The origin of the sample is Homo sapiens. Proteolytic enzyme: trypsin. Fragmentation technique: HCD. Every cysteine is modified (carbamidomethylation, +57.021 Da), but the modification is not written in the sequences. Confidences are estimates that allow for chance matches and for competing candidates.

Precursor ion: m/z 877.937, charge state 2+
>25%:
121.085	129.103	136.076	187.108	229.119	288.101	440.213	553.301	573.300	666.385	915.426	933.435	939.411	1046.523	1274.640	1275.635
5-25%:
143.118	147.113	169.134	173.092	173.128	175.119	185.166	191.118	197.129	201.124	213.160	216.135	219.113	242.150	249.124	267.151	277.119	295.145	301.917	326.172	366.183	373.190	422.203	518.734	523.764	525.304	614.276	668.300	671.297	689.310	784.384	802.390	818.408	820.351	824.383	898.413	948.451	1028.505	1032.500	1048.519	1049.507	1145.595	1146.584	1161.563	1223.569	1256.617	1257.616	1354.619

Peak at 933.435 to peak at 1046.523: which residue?
Subtraction gives 113.088, which matches the residue mass of leucine or isoleucine (L/I) (113.084).

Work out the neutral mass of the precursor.
1753.859 Da, obtained as 2 × (m/z − 1.00728).

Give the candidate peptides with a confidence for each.
ISDTGSAGLMLVEFFAP
How sure: very high

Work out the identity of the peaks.
173.128: a2
187.108: y2
201.124: b2
242.150: internal AGL
366.183: internal FFA
373.190: internal AGLM
614.276: b7-18
671.297: b8-18
689.310: b8
784.384: b9-18
802.390: b9
915.426: b10-18
933.435: b10
1028.505: b11-18
1046.523: b11
1145.595: b12
1256.617: b13-18
1257.616: b13-18+i
1274.640: b13
1275.635: b13+i

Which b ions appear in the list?
b2, b8, b9, b10, b11, b12 and b13.

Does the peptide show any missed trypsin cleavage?
There are none.

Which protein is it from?
Protein disulfide-isomerase A3 (PDIA3, P30101), residues 39 to 55.

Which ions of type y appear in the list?
y2.